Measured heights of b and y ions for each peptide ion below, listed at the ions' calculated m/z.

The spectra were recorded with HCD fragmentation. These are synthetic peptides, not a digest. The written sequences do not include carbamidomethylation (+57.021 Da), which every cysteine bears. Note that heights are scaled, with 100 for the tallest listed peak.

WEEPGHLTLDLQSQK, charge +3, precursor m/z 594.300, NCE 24
147.113 (7) "y1";
275.171 (3) "y2";
316.129 (38) "b2";
362.203 (9) "y3";
368.656 (10) "b6++";
416.232 (2) "y7++";
425.198 (10) "b7++";
445.172 (14) "b3";
466.756 (2) "y8++";
475.722 (5) "b8++";
490.262 (10) "y4";
523.298 (3) "y9++";
532.264 (2) "b9++";
589.777 (2) "b10++";
591.828 (3) "y10++";
603.346 (17) "y5";
620.338 (5) "y11++";
646.320 (2) "b11++";
668.865 (100) "y12++";
710.349 (3) "b12++";
718.373 (24) "y6";
733.386 (71) "y13++";
736.305 (7) "b6";
753.865 (2) "b13++";
797.907 (72) "y14++";
817.894 (5) "b14++";
831.457 (17) "y7";
932.505 (28) "y8";
1045.589 (9) "y9"

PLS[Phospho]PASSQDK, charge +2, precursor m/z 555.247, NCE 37
147.113 (18) "y1";
211.144 (40) "b2";
262.140 (24) "y2";
366.680 (22) "y7++";
378.142 (49) "b3";
390.198 (8) "y3";
477.230 (28) "y4";
546.232 (11) "b5";
564.262 (60) "y5";
635.299 (38) "y6";
732.352 (100) "y7";
899.351 (6) "y8";
1012.435 (2) "y9"

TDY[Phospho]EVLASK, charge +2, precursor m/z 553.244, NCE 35
147.113 (44) "y1";
217.082 (39) "b2";
234.145 (88) "y2";
305.182 (100) "y3";
418.266 (68) "y4";
460.112 (36) "b3";
502.720 (4) "y8++";
517.334 (34) "y5";
589.154 (42) "b4";
646.377 (29) "y6";
688.223 (19) "b5";
801.307 (3) "b6";
889.407 (38) "y7";
1004.434 (28) "y8"

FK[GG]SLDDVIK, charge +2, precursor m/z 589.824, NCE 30
147.113 (25) "y1";
260.197 (16) "y2";
359.265 (7) "y3";
390.214 (18) "b2";
410.695 (1) "b6++";
474.292 (8) "y4";
477.246 (6) "b3";
516.290 (22) "y8++";
589.319 (13) "y5";
590.330 (62) "b4";
702.403 (11) "y6";
705.357 (3) "b5";
789.435 (100) "y7";
820.384 (10) "b6";
919.452 (15) "b7";
1031.573 (7) "y8";
1032.536 (7) "b8"